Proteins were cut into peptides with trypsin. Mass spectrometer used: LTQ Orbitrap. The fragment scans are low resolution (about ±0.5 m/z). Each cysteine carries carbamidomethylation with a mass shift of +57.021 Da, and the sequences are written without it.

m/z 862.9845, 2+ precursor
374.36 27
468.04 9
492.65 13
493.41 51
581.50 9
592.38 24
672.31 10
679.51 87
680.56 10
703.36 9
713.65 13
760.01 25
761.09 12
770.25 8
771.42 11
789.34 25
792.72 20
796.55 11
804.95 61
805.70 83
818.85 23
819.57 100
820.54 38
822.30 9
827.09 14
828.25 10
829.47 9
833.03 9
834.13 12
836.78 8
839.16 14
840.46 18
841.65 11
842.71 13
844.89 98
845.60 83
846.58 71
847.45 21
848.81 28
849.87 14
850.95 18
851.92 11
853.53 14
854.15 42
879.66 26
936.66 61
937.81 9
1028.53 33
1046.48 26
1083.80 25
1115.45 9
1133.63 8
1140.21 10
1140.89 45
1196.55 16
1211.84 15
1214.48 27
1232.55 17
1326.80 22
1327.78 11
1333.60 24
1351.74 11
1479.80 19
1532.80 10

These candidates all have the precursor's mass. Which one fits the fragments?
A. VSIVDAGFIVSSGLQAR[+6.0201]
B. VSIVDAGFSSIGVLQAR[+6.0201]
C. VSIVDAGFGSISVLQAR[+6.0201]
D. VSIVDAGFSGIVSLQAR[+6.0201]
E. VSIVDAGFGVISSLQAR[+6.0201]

Final answer: C, VSIVDAGFGSISVLQAR[+6.0201].

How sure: 99%
Marked peaks: y6 = 679.51 | y9 = 936.66 | y4 = 493.41 | y11 = 1140.89 | precursor-H2O++ = 854.15 | b11-H2O = 1028.53 | y8 = 879.66 | b11 = 1046.48 | b8 = 789.34 | y10 = 1083.80 | y5 = 592.38 | y13 = 1326.80 | y7 = 792.72 | b13 = 1232.55 | y12 = 1211.84 | y14++ = 713.65 | b8-H2O = 771.42 | y6 isotope = 680.56 | y9 isotope = 937.81 | b12 = 1133.63 | y15++ = 770.25